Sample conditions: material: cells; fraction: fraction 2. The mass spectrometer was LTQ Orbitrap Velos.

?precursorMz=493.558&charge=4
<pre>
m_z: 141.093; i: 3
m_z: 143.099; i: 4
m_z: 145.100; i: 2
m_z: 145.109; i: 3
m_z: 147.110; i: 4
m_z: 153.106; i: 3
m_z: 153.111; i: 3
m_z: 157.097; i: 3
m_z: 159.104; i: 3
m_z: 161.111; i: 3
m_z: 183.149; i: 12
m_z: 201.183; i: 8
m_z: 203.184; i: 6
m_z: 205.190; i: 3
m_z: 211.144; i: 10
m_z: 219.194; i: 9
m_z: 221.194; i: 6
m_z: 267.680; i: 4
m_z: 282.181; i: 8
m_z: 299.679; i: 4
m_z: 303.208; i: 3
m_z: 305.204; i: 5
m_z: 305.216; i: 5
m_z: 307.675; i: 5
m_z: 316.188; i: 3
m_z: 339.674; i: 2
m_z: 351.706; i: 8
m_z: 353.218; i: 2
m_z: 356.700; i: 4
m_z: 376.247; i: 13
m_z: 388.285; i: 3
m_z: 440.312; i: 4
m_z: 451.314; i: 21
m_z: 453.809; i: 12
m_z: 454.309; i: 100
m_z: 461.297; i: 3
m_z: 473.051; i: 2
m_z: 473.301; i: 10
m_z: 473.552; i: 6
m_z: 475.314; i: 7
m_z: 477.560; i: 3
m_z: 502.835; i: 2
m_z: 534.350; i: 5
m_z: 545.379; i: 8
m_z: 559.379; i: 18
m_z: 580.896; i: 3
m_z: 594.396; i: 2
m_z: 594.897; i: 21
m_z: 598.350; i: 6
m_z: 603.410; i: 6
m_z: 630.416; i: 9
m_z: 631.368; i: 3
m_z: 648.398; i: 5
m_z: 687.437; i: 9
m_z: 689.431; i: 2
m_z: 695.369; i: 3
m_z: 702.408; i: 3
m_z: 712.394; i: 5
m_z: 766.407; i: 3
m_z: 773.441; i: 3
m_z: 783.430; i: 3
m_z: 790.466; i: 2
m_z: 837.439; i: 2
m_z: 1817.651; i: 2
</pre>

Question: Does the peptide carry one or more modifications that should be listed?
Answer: Yes. Mods: an iTRAQ 8-plex tag on the N-terminus, an iTRAQ 8-plex tag on K3, oxidation on M9 and an iTRAQ 8-plex tag on K10.

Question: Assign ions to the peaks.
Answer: {"internal-PL-28": 183.149, "internal-PL": 211.144, "y2-64^2+": 267.680, "internal-PLA": 282.181, "y2^2+": 299.679, "whole tag": 305.216, "internal-PLAA": 353.218, "y3^2+": 356.700, "b1": 376.247, "y1": 451.314, "b3^2+": 454.309, "b2": 475.314, "precursor-64^4+": 477.560, "b4^2+": 502.835, "y2-64": 534.350, "b5^2+": 559.379, "b6^2+": 594.897, "y2": 598.350, "b7^2+": 630.416, "y3-64": 648.398, "b8^2+": 687.437, "y3-17": 695.369, "y3": 712.394, "y4-17": 766.407, "y4": 783.430, "y5-64": 790.466, "y5-17": 837.439}

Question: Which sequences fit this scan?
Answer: (itraq8)-AVK(itraq8)PLAANM(ox)K(itraq8) - 0.99